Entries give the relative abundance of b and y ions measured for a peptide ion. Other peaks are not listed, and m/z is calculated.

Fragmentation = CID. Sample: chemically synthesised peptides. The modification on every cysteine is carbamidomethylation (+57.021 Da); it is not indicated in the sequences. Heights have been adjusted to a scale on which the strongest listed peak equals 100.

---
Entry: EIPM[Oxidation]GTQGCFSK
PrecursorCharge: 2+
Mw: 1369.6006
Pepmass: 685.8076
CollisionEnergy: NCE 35
ms2:
  - {mz: 234.145, y: 0.4, annotation: "y2"}
  - {mz: 243.134, y: 0.3, annotation: "b2"}
  - {mz: 340.187, y: 0.1, annotation: "b3"}
  - {mz: 381.213, y: 0.6, annotation: "y3"}
  - {mz: 414.189, y: 0.1, annotation: "y7++"}
  - {mz: 487.222, y: 0.2, annotation: "b4"}
  - {mz: 516.218, y: 0.1, annotation: "y9++"}
  - {mz: 541.244, y: 0.2, annotation: "y4"}
  - {mz: 544.244, y: 0.1, annotation: "b5"}
  - {mz: 564.744, y: 100.0, annotation: "y10++"}
  - {mz: 598.265, y: 1.8, annotation: "y5"}
  - {mz: 621.286, y: 0.4, annotation: "y11++"}
  - {mz: 645.291, y: 0.8, annotation: "b6"}
  - {mz: 726.324, y: 1.3, annotation: "y6"}
  - {mz: 773.350, y: 0.3, annotation: "b7"}
  - {mz: 827.372, y: 0.4, annotation: "y7"}
  - {mz: 830.371, y: 0.1, annotation: "b8"}
  - {mz: 884.393, y: 2.3, annotation: "y8"}
  - {mz: 990.402, y: 0.1, annotation: "b9"}
  - {mz: 1031.428, y: 0.3, annotation: "y9"}
  - {mz: 1128.481, y: 3.3, annotation: "y10"}
  - {mz: 1137.470, y: 0.2, annotation: "b10"}
  - {mz: 1224.502, y: 0.5, annotation: "b11"}
  - {mz: 1241.565, y: 0.1, annotation: "y11"}

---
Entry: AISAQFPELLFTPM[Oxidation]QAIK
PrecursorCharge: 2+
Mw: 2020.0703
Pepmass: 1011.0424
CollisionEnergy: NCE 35
ms2:
  - {mz: 331.234, y: 1.0, annotation: "y3"}
  - {mz: 343.198, y: 0.6, annotation: "b4"}
  - {mz: 459.293, y: 1.3, annotation: "y4"}
  - {mz: 471.256, y: 4.5, annotation: "b5"}
  - {mz: 589.336, y: 0.3, annotation: "y10++"}
  - {mz: 606.328, y: 0.8, annotation: "y5"}
  - {mz: 618.325, y: 25.7, annotation: "b6"}
  - {mz: 702.384, y: 2.9, annotation: "y12++"}
  - {mz: 703.381, y: 49.2, annotation: "y6"}
  - {mz: 715.377, y: 1.7, annotation: "b7"}
  - {mz: 775.918, y: 9.3, annotation: "y13++"}
  - {mz: 804.428, y: 61.9, annotation: "y7"}
  - {mz: 839.947, y: 5.1, annotation: "y14++"}
  - {mz: 844.420, y: 4.5, annotation: "b8"}
  - {mz: 875.466, y: 7.4, annotation: "y15++"}
  - {mz: 918.982, y: 5.8, annotation: "y16++"}
  - {mz: 951.497, y: 54.0, annotation: "y8"}
  - {mz: 957.504, y: 20.3, annotation: "b9"}
  - {mz: 975.524, y: 1.7, annotation: "y17++"}
  - {mz: 1064.581, y: 30.1, annotation: "y9"}
  - {mz: 1070.588, y: 25.5, annotation: "b10"}
  - {mz: 1177.665, y: 6.5, annotation: "y10"}
  - {mz: 1217.656, y: 28.6, annotation: "b11"}
  - {mz: 1306.708, y: 3.4, annotation: "y11"}
  - {mz: 1318.704, y: 21.5, annotation: "b12"}
  - {mz: 1403.760, y: 100.0, annotation: "y12"}
  - {mz: 1550.829, y: 18.0, annotation: "y13"}
  - {mz: 1562.792, y: 1.5, annotation: "b14"}
  - {mz: 1678.887, y: 2.0, annotation: "y14"}
  - {mz: 1690.851, y: 1.4, annotation: "b15"}
  - {mz: 1761.888, y: 2.2, annotation: "b16"}
  - {mz: 1836.956, y: 0.1, annotation: "y16"}
  - {mz: 1874.972, y: 4.3, annotation: "b17"}

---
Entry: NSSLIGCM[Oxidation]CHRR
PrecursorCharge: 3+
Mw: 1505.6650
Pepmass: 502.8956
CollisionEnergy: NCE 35
ms2:
  - {mz: 166.114, y: 0.2, annotation: "y2++"}
  - {mz: 175.119, y: 2.4, annotation: "y1"}
  - {mz: 202.082, y: 12.8, annotation: "b2"}
  - {mz: 234.643, y: 0.5, annotation: "y3++"}
  - {mz: 289.114, y: 2.0, annotation: "b3"}
  - {mz: 314.658, y: 0.7, annotation: "y4++"}
  - {mz: 331.220, y: 0.4, annotation: "y2"}
  - {mz: 388.176, y: 1.9, annotation: "y5++"}
  - {mz: 402.198, y: 5.4, annotation: "b4"}
  - {mz: 468.191, y: 10.0, annotation: "y6++"}
  - {mz: 468.279, y: 10.0, annotation: "y3"}
  - {mz: 515.282, y: 2.5, annotation: "b5"}
  - {mz: 553.244, y: 55.6, annotation: "y8++"}
  - {mz: 572.304, y: 1.2, annotation: "b6"}
  - {mz: 588.733, y: 1.5, annotation: "b10++"}
  - {mz: 609.786, y: 48.3, annotation: "y9++"}
  - {mz: 628.310, y: 4.9, annotation: "y4"}
  - {mz: 653.302, y: 100.0, annotation: "y10++"}
  - {mz: 696.818, y: 13.9, annotation: "y11++"}
  - {mz: 732.334, y: 0.3, annotation: "b7"}
  - {mz: 775.345, y: 0.2, annotation: "y5"}
  - {mz: 879.370, y: 0.2, annotation: "b8"}
  - {mz: 935.376, y: 0.1, annotation: "y6"}
  - {mz: 992.397, y: 0.1, annotation: "y7"}
  - {mz: 1039.401, y: 0.1, annotation: "b9"}
  - {mz: 1218.565, y: 0.1, annotation: "y9"}

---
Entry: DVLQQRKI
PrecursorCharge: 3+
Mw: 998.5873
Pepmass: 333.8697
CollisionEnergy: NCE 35
ms2:
  - {mz: 130.602, y: 0.3, annotation: "y2++"}
  - {mz: 132.102, y: 0.7, annotation: "y1"}
  - {mz: 208.653, y: 0.1, annotation: "y3++"}
  - {mz: 215.103, y: 10.7, annotation: "b2"}
  - {mz: 260.197, y: 0.1, annotation: "y2"}
  - {mz: 272.682, y: 0.8, annotation: "y4++"}
  - {mz: 328.187, y: 0.1, annotation: "b3"}
  - {mz: 370.706, y: 0.7, annotation: "b6++"}
  - {mz: 393.253, y: 100.0, annotation: "y6++"}
  - {mz: 416.298, y: 0.2, annotation: "y3"}
  - {mz: 434.754, y: 3.2, annotation: "b7++"}
  - {mz: 442.787, y: 0.9, annotation: "y7++"}
  - {mz: 456.245, y: 0.1, annotation: "b4"}
  - {mz: 544.357, y: 0.2, annotation: "y4"}
  - {mz: 584.304, y: 0.1, annotation: "b5"}
  - {mz: 672.415, y: 0.1, annotation: "y5"}
  - {mz: 740.405, y: 0.1, annotation: "b6"}

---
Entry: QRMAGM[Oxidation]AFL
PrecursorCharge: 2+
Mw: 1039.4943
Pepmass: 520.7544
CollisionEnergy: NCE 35
ms2:
  - {mz: 244.126, y: 0.3, annotation: "b4++"}
  - {mz: 279.170, y: 14.5, annotation: "y2"}
  - {mz: 285.167, y: 2.0, annotation: "b2"}
  - {mz: 346.154, y: 0.9, annotation: "b6++"}
  - {mz: 350.207, y: 5.1, annotation: "y3"}
  - {mz: 381.673, y: 13.3, annotation: "b7++"}
  - {mz: 416.207, y: 2.2, annotation: "b3"}
  - {mz: 455.207, y: 100.0, annotation: "b8++"}
  - {mz: 456.725, y: 2.7, annotation: "y8++"}
  - {mz: 487.245, y: 4.8, annotation: "b4"}
  - {mz: 497.243, y: 6.5, annotation: "y4"}
  - {mz: 544.266, y: 1.1, annotation: "b5"}
  - {mz: 554.264, y: 2.0, annotation: "y5"}
  - {mz: 625.301, y: 1.5, annotation: "y6"}
  - {mz: 691.301, y: 7.7, annotation: "b6"}
  - {mz: 756.342, y: 2.4, annotation: "y7"}
  - {mz: 762.339, y: 24.8, annotation: "b7"}
  - {mz: 909.407, y: 5.2, annotation: "b8"}
  - {mz: 912.443, y: 0.2, annotation: "y8"}